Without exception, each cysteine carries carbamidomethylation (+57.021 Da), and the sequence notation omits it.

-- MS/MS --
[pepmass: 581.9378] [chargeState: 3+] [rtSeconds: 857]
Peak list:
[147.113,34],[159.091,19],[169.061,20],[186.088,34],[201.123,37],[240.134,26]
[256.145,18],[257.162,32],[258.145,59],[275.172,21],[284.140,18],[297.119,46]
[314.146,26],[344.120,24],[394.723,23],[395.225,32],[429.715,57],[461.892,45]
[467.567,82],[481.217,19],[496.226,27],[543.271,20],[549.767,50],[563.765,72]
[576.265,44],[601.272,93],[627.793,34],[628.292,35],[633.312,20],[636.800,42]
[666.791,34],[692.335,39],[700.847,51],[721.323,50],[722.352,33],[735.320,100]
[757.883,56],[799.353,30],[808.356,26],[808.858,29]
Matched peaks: 147.113 [y1], 275.172 [y2], 543.271 [y4], 700.847 [y11++], 344.120 [b5], 601.272 [b12++], 666.791 [b13++], 735.320 [b14++], 799.353 [b15++], 257.162 [y2-H2O], 258.145 [y2-NH3], 692.335 [y11-NH3++], 576.265 [precursor-NH3+++]
Candidate: GGGGDPGRRFEDMHQK - 0.90
PTMs: none
Elemental formula: C71H110N26O24S
Calculated monoisotopic mass: 1742.7907 Da
Intensity explained: 37%
Bonds covered: 5 of 15
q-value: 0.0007
Observed mass: 1742.792 Da
Order not fixed by the main ion series: G1-D5, P6-D12

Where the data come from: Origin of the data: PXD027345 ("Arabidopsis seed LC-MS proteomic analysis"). Derived from Arabidopsis thaliana. Freeze-dried seeds extracted in Tris/sucrose/KCl/MgCl2 buffer with cycloheximide and chloramphenicol; chloroform/methanol precipitation; tryptic digest; Oasis HLB SPE cleanup; nanoAcquity 2-D UPLC coupled to Q Exactive HF. Experimental condition: strain: Columbia-0; material: germinating seeds; genotype: wild type; extract: total protein, chloroform/methanol precipitation, tryptic digest. Proteolysis was carried out with trypsin. Instrument and fragmentation method: Q Exactive HF, HCD.